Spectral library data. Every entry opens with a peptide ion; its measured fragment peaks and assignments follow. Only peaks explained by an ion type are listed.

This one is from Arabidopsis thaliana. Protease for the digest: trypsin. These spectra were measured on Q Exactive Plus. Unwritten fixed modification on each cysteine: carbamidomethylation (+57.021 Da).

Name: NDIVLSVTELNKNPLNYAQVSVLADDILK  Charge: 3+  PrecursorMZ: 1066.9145
(101.071, 7) Q immonium
(129.102, 27) y1-H2O
(130.086, 12) y1-NH3
(136.075, 15) Y immonium
(147.112, 26) y1
(183.149, 10) int PL-CO
(200.103, 9) int AQ
(201.122, 7) int LS
(211.143, 9) int PL
(228.134, 7) int LN
(230.075, 51) b2
(260.196, 23) y2
(315.162, 11) a3
(325.187, 19) int NPL
(343.160, 100) b3
(373.282, 10) y3
(415.182, 9) int LADD
(442.227, 57) b4
(488.307, 11) y4
(555.309, 15) b5
(603.339, 13) y5
(624.333, 9) b6-H2O
(674.374, 30) y6
(723.408, 10) b7-H2O
(787.446, 36) y7
(886.527, 16) y8
(964.501, 7) b17++
(973.548, 56) y9
(1072.612, 33) y10
(1183.639, 12) y11-NH3
(1200.671, 20) y11
(1271.709, 22) y12
(1434.775, 15) y13
(1440.768, 20) b13
(1548.828, 13) y14
(1758.967, 10) y16
Assignment confidence: 0.99

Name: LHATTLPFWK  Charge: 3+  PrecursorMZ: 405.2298
(110.071, 14) H immonium
(120.080, 100) F immonium
(129.103, 20) y1-H2O
(130.087, 9) y1-NH3
(147.112, 19) y1
(159.092, 15) W immonium
(209.102, 6) int HA
(217.133, 20) int PF-CO
(223.155, 4) a2
(245.127, 27) int PF
(251.151, 32) b2
(289.160, 17) y4++
(316.163, 7) y2-NH3
(322.188, 19) b3
(333.192, 41) y2
(423.241, 6) b4
(431.207, 7) int PFW
(480.262, 20) y3
(496.286, 6) a5
(506.272, 28) b5-H2O
(524.285, 15) b5
(577.316, 43) y4
Assignment confidence: 0.99